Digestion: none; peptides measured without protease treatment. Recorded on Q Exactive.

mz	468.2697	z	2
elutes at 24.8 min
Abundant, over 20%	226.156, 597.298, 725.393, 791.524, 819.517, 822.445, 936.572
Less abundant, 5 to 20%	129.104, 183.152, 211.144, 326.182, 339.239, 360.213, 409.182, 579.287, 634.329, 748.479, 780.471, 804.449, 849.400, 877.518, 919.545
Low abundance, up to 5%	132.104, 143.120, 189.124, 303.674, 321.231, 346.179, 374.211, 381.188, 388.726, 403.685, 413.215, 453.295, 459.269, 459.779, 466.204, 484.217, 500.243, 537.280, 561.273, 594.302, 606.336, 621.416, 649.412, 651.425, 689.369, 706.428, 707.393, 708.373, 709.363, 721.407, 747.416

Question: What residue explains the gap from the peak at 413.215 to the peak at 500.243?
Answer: With a residue mass of 87.032, serine (S) matches the gap of 87.028.

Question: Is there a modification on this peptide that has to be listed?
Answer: No modifications to list.

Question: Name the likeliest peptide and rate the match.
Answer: {"LPKPSSHGL": 0.99}

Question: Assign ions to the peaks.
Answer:
y_6 597.298
y_8 822.445
y_7 725.393
internal PK 226.156
internal PKPSSH 634.329
a_2 183.152
internal PSSH 409.182
y_3 326.182
b_3 339.239
y_6-H2O 579.287
b_2 211.144
internal PSSHG 466.204
y_7-NH3 708.373
y_5 500.243
y_4 413.215
b_7^2 374.211
prec-H2O^2 459.269
y_2 189.124
b_7 747.416
y_1 132.104
b_3-H2O 321.231